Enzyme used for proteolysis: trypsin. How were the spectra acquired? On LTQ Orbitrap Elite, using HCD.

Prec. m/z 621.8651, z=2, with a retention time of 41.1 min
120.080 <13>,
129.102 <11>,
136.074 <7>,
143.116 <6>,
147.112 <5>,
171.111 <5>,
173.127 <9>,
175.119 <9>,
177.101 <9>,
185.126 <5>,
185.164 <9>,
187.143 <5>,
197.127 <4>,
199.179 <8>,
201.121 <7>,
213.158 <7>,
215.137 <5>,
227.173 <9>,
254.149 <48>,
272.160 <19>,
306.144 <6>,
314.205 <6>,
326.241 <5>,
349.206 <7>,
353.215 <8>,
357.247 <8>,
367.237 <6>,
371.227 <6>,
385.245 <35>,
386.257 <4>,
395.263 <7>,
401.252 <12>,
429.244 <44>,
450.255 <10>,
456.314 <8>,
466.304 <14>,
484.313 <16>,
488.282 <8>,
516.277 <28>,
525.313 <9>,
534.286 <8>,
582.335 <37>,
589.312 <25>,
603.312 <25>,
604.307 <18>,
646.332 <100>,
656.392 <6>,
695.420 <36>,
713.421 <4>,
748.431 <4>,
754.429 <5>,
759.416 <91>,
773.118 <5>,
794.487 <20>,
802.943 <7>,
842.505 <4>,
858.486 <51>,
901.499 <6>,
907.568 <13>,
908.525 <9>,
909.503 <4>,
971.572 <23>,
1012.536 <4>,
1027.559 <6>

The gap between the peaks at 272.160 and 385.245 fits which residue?
It works out to 113.085, which fits leucine or isoleucine (L/I) (residue mass 113.084).

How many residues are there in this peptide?
The peptide has 12 residues.

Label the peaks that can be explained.
175.119 (y1), 589.312 (y5), 646.332 (y6), 759.416 (y7), 858.486 (y8), 971.572 (y9), 272.160 (b3), 385.245 (b4), 484.313 (b5), 525.313 (y5-CH4SO), 582.335 (y6-CH4SO), 695.420 (y7-CH4SO), 794.487 (y8-CH4SO), 907.568 (y9-CH4SO), 254.149 (b3-H2O), 367.237 (b4-H2O), 466.304 (b5-H2O), 357.247 (a4), 456.314 (a5), 143.116 (int. LG-CO), 171.111 (int. LG), 173.127 (int. SI-CO), 185.164 (int. LV-CO), 199.179 (int. IL-CO), 201.121 (int. SI), 213.158 (int. LV), 227.173 (int. IL), 314.205 (int. SIL), 326.241 (int. ILV)

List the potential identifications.
ASILVLGPM(ox)VAR
Assignment confidence: 99%

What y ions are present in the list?
y1, y5, y6, y7, y8 and y9.

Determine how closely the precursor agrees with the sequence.
Error -0.7 ppm vs. calculated m/z 621.8656.